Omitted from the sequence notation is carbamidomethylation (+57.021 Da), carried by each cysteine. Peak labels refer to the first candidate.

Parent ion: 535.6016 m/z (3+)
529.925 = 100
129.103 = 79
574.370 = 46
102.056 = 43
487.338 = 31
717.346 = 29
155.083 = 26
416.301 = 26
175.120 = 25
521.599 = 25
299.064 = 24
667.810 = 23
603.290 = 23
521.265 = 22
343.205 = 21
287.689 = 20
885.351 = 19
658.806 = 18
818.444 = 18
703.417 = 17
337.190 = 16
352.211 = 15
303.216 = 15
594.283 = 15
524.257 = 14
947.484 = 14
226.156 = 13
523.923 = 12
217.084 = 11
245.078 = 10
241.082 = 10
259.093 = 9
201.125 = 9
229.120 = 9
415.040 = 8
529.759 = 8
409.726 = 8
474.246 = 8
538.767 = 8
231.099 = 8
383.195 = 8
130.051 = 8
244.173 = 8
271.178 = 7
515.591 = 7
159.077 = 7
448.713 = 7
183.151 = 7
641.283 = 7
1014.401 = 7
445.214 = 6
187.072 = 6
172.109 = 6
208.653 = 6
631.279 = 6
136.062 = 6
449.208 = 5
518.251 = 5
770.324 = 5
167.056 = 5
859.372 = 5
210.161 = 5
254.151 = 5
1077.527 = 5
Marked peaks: 102.056: imm(E), 159.077: int(SA), 172.109: b1, 175.120: y1, 201.125: int(VE-CO), 208.653: y3++, 217.084: int(ES), 229.120: int(VE), 231.099: int(EE-CO), 241.082: int(EE-H2O), 244.173: y4++, 245.078: int(ED), 254.151: b2-NH3, 259.093: int(EE), 271.178: b2, 287.689: y5++, 303.216: y2, 343.205: y6-H2O++, 352.211: y6++, 383.195: b3-NH3, 409.726: y7++, 416.301: y3, 474.246: y8++, 487.338: y4, 529.759: y9-H2O++, 529.925: p-NH3+++, 538.767: y9++, 574.370: y5, 594.283: y10-H2O++, 603.290: y10++, 641.283: b5-NH3, 658.806: y11-H2O++, 667.810: y11++, 703.417: y6, 717.346: y12++, 770.324: b6-NH3, 818.444: y7, 885.351: b7-NH3, 947.484: y8, 1014.401: b8-NH3
Putative peptide: (carb)-KVEEEEDESALKR
Confidence in the match: high
Mods: carbamylation on the N-terminus; Molecular formula: C65H109N19O28; Calculated mass: 1603.7689 Da; Precursor mass error: +8.7 ppm; Matched intensity: 68%; Bonds covered: 12 of 12; From protein: DNA replication licensing factor MCM6 (MCM6, Q14566); Position in protein: 733-745; Measured neutral mass: 1603.783 Da; Order taken from the database: none

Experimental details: Species sampled: Homo sapiens. Sample conditions: extract: whole proteome; method: triplex SILAC (light/medium/heavy), basic reversed-phase fractionation, Q Exactive; silac mix: light DMSO, medium lenalidomide 1 uM, heavy lenalidomide 10 uM; fraction: A. The proteins underwent trypsin digestion. Fragmentation by HCD.